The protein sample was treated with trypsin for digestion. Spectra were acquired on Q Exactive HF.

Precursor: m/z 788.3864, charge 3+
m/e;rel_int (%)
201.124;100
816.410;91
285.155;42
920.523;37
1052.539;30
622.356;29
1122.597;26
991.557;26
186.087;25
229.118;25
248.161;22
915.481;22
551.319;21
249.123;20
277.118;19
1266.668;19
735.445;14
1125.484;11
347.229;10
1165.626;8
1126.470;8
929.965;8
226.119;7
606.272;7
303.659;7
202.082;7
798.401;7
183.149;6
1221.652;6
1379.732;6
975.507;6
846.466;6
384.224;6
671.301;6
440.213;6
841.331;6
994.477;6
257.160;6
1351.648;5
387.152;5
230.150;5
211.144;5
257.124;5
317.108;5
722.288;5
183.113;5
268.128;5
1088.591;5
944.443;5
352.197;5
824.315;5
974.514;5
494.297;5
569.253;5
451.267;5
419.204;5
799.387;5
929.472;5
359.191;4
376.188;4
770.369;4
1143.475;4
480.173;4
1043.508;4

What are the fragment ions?
183.149 internal PL-CO | 201.124 a2 | 202.082 internal NS | 211.144 internal PL | 229.118 b2 | 230.150 y2-H2O | 248.161 y2 | 249.123 internal FE-CO | 277.118 internal FE | 317.108 internal NSD | 352.197 internal TIH | 359.191 y3-H2O | 376.188 b3 | 440.213 internal PLND | 451.267 internal TIHV | 480.173 internal NSDY | 569.253 internal PLNDE | 606.272 y5 | 798.401 y7-H2O | 799.387 y7-NH3 | 816.410 y7 | 915.481 y8 | 929.965 y16^2+ | 994.477 y17^2+ | 1052.539 y9 | 1165.626 y10 | 1266.668 y11

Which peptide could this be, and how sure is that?
DIFENSDYITIHVPLNDETK - 0.99

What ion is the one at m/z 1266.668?
The identity of the m/z 1266.668 peak is y11: the last 11 residues (TIHVPLNDETK), charge 1+.

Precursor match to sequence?
The error is +1.9 ppm, given a calculated m/z of 788.3849.

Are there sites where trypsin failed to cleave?
It has none.

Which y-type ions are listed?
y2, y5, y7, y8, y9, y10, y11, y16 and y17.